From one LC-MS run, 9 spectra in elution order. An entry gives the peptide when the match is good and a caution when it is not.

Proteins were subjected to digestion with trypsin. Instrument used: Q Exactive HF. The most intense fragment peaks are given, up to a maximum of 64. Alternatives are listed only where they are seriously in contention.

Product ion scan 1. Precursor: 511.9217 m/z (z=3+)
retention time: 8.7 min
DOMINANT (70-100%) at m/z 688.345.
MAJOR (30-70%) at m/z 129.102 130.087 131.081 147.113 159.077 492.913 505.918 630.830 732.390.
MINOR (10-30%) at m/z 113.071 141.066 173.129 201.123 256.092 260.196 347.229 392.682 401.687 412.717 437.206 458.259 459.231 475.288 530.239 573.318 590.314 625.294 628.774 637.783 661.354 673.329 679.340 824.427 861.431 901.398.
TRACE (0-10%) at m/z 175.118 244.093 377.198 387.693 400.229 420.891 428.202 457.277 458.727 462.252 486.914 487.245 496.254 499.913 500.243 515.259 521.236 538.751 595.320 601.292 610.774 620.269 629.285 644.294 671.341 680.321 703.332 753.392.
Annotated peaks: none
Sequence: none found

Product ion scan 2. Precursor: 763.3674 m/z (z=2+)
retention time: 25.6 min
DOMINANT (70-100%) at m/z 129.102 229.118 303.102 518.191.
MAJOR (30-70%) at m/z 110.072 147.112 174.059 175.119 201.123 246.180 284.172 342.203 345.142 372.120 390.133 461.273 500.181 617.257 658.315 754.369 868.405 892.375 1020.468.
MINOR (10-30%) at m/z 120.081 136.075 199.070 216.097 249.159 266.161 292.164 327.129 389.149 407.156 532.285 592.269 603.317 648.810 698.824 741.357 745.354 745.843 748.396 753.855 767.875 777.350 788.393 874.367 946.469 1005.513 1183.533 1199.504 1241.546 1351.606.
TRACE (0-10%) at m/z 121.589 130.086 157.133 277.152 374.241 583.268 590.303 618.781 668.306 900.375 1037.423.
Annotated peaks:
  147.112 y1 +K
  284.172 y2 +H
  777.350 y6
  892.375 y7 +D
  1020.468 y8 +K
  1183.533 y9 +Y
  592.269 y9^2
  648.810 y10^2 +L
  229.118 b2 +DL
  342.203 b3 +L
  748.396 b6 +YKD
  1241.546 b10
  129.102 y1-H2O
  130.086 y1-NH3
  266.161 y2-H2O
  874.367 y7-H2O
  583.268 y9-H2O^2
  201.123 a2
  753.855 precursor-H2O^2
  407.156 internal DYQ
  110.072 immonium H
  136.075 immonium Y
Sequence: DLLYKDYQSDHK selected as M+1, probability 99%

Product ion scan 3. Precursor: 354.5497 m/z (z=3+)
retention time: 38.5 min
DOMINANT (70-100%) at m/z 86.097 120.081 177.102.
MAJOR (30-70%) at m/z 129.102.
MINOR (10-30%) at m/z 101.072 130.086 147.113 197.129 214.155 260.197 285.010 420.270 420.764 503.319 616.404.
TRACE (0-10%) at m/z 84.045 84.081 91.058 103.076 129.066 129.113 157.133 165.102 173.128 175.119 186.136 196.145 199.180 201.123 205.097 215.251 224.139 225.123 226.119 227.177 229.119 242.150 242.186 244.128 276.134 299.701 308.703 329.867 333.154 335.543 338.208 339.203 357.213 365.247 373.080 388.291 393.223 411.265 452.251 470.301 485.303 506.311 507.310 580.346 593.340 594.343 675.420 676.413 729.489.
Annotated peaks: none
Sequence: unidentified

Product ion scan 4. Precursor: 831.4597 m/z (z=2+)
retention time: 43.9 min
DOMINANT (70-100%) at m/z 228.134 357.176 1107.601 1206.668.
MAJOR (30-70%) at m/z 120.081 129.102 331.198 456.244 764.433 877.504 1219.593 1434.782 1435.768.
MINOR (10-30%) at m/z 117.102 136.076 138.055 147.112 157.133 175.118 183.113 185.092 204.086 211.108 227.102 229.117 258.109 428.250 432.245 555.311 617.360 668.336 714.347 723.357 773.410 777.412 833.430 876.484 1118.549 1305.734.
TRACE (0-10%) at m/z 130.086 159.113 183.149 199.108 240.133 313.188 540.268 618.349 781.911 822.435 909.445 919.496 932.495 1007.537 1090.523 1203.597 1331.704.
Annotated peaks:
  147.112 y1 +K
  331.198 y3 +PS
  617.360 y6 +GK[+14.0157]S
  764.433 y7 +F
  877.504 y8 +I
  1107.601 y10 +SE[+14.0157]
  1206.668 y11 +V
  1305.734 y12 +V
  1434.782 y13 +E
  228.134 b2 +VQ
  357.176 b3 +E
  456.244 b4 +V
  555.311 b5 +V
  1331.704 b12
  129.102 y1-H2O
  130.086 y1-NH3
  313.188 y3-H2O
  773.410 y14-NH3^2
  211.108 b2-NH3
  428.250 a4
  185.092 internal SP
  229.117 internal EV
  258.109 internal QE
  120.081 immonium F
Sequence: VQEVVSE[+14.0157]IFGK[+14.0157]SPSK, probability 90%

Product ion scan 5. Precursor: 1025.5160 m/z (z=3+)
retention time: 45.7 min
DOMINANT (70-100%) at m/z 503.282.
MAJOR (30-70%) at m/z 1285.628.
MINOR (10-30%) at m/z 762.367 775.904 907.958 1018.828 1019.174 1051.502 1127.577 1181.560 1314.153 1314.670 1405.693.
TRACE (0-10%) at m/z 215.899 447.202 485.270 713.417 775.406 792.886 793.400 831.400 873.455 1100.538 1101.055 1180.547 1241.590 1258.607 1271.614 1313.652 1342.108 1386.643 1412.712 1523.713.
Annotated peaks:
  503.282 y5
  713.417 y7 +PI
  873.455 y8 +C[+57.0215]
  1258.607 y12
  1386.643 y13 +Q
  1523.713 y14 +H
  762.367 y14^2
  1101.055 y20^2
  447.202 b4
  1127.577 b11
  1313.652 b12 +W
  1412.712 b13 +V
  775.406 b14^2 +H
  907.958 b16^2 +HQ
  1100.538 b20^2
  1180.547 b21^2 +C[+57.0215]
  1285.628 b23^2 +PI
  485.270 y5-H2O
  1241.590 y12-NH3
  1018.828 precursor-H2O^3
  1019.174 precursor-NH3^3
  775.904 b14^2 M+1
Sequence: KGC[+57.0215]TPSQLALAWVHHQGNDVC[+57.0215]PIPGTTK selected as M+2, probability 90%

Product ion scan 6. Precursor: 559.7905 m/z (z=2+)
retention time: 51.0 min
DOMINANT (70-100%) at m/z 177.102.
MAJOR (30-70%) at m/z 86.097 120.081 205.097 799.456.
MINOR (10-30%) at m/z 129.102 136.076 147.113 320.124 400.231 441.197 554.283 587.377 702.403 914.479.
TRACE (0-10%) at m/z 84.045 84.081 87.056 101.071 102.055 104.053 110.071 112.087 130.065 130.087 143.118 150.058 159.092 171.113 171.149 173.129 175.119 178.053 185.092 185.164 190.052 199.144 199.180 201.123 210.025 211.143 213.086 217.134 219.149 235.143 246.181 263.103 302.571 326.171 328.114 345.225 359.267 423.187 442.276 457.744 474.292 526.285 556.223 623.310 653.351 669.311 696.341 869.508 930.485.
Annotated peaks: none
Sequence: unidentified

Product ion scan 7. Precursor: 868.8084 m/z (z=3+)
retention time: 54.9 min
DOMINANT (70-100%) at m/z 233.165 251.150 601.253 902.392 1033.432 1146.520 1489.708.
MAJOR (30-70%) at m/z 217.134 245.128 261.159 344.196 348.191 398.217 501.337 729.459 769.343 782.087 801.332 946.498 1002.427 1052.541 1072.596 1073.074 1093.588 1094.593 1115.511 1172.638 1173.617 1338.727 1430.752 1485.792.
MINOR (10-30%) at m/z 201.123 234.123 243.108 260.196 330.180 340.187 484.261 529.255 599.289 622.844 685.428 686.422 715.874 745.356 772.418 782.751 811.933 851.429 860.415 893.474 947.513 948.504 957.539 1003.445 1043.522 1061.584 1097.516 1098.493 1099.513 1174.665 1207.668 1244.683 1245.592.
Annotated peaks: none
Sequence: none found

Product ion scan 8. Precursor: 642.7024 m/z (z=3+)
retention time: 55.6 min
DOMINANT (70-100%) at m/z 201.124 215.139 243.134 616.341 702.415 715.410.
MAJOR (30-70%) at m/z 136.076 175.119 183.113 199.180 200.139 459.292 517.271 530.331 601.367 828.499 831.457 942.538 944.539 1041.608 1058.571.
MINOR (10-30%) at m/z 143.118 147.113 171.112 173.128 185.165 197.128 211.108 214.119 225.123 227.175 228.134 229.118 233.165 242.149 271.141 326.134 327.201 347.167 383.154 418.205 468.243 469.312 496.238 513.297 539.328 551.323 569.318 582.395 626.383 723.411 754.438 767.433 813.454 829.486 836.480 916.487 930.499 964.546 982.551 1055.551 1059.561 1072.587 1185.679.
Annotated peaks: none
Sequence: no confident match

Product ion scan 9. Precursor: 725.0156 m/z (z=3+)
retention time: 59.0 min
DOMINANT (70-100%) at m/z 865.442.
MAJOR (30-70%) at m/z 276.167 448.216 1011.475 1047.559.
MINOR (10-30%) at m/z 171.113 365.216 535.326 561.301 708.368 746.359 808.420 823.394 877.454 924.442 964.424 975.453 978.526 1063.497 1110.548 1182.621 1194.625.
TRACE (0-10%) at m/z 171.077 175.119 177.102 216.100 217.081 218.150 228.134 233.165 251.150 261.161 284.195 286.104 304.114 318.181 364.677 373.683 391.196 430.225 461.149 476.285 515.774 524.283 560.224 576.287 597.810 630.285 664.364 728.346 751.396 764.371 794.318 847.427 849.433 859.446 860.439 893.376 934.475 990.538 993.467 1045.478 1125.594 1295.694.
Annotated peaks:
  175.119 y1 +R
  391.196 y3 +D[+14.0157]S
  448.216 y4 +G
  561.301 y5 +I
  708.368 y6 +F
  823.394 y7 +D
  924.442 y8 +T
  1011.475 y9 +S
  1110.548 y10 +V
  171.113 b2 +GI
  284.195 b3 +L
  964.424 b9
  1063.497 b10 +V
  216.100 y4-NH3^2
  993.467 y9-H2O
  1045.478 b10-H2O
  286.104 internal STD-H2O
  304.114 internal STD
  318.181 internal FIG
  461.149 internal TEDD
Sequence: GILGYTEDDVVSTDFIGD[+14.0157]SR, probability 55%; alternatively GILGYTEDDVVSTDFIGDSR[+14.0157], probability 25%
These differ only in where the modification sits.